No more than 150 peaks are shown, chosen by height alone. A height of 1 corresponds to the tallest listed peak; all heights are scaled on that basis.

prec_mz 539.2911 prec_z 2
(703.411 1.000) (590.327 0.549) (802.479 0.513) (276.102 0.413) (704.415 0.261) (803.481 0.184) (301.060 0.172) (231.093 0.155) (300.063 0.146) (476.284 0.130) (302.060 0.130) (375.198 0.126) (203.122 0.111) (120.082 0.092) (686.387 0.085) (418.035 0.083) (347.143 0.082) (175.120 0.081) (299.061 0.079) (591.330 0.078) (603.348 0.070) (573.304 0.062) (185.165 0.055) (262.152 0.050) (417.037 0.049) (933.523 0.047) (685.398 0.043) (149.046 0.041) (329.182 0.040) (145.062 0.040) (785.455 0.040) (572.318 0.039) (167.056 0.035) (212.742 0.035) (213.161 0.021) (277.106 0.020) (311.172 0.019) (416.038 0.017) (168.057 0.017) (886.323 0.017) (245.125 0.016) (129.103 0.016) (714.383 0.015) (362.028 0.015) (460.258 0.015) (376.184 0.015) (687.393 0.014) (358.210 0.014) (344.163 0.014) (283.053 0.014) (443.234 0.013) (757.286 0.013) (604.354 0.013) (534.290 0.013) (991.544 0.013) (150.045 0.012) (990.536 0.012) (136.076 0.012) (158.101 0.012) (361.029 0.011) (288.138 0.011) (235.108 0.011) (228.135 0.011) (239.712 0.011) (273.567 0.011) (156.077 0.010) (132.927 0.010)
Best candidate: SGMVLNTLSR, almost certain
Mass error: +2.6 ppm; Bonds covered: 8 of 9; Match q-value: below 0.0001; Measured neutral mass: 1076.568 Da; Residues whose order the peaks leave open: T7-L8
Marked peaks: b2 145.062, y1 175.120, internal-VL-CO 185.165, internal-VL 213.161, internal-LN 228.135, y2-NH3 245.125, y2 262.152, b3 276.102, b3 13C 277.106, internal-GMV 288.138, internal-LNT-H2O 311.172, internal-LNT 329.182, y3-NH3 358.210, y4 476.284, y5-H2O 572.318, y5-NH3 573.304, y5 590.327, y5 13C 591.330, y6-H2O 685.398, y6-NH3 686.387, y6-NH3 13C 687.393, y6 703.411, y6 13C 704.415, y7-NH3 785.455, y7 802.479, y7 13C 803.481, y8 933.523, y9 990.536, y9 13C 991.544

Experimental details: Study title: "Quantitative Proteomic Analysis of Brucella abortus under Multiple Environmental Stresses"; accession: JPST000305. Sample from Brucella abortus. Conditions of this sample: strain: 104-M; material: cells. Proteolysis: trypsin. Analysis was carried out on Q Exactive.